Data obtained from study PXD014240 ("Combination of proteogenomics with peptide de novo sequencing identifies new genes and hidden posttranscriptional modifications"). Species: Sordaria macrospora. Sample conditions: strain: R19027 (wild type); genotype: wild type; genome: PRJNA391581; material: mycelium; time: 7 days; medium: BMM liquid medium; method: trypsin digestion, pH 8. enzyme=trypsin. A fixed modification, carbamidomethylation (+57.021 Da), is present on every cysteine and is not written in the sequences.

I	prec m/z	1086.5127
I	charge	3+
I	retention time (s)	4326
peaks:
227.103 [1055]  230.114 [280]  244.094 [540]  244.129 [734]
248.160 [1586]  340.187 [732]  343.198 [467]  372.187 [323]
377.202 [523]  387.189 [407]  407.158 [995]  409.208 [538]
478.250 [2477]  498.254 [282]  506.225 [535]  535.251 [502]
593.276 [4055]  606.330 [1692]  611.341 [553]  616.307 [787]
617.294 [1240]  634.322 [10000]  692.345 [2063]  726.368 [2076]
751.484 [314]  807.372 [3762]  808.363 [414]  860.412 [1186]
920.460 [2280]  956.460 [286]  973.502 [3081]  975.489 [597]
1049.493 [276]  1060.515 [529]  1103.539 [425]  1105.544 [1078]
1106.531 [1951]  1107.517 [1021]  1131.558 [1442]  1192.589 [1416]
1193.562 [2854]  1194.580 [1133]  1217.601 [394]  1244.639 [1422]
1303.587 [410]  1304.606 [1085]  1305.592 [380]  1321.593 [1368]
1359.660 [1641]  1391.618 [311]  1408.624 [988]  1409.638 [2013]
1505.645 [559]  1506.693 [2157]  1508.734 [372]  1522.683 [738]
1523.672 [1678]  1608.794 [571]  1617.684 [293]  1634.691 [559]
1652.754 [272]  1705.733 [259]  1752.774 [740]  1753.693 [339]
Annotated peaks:
227.103 → b2-NH3
230.114 → int(TQ)
244.094 → int(DQ)
244.129 → b2
248.160 → y2
340.187 → int(PEI)
372.187 → b3
377.202 → y3
387.189 → int(SALD)
407.158 → int(DQY)
478.250 → y4
498.254 → int(PEISA)
506.225 → int(DQYV)
535.251 → b4
593.276 → y5
611.341 → int(PEISAL)
616.307 → b5-H2O
617.294 → b5-NH3
634.322 → b5
692.345 → y6
807.372 → y7
860.412 → b7
920.460 → y8
956.460 → b8-NH3
973.502 → b8
1060.515 → b9
1105.544 → y10
1131.558 → b10
1192.589 → y11
1244.639 → b11
1303.587 → y12-H2O
1304.606 → y12-NH3
1321.593 → y12
1359.660 → b12
1391.618 → y13-NH3
1408.624 → y13
1505.645 → y14-NH3
1522.683 → y14
Candidate peptides:
  KDQYVPEISALDFTQNSESGQLDVDTETK | 0.99
Monoisotopic mass: 3256.5259 Da; Error: -3.0 ppm; Explained intensity: 69%; Backbone bonds with an ion: 22 of 28; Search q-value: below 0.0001; Protein: 40S ribosomal protein S17 (SMACR_07374, A0A8S8ZJZ2); Position in protein: 81-109; Species: Sordaria macrospora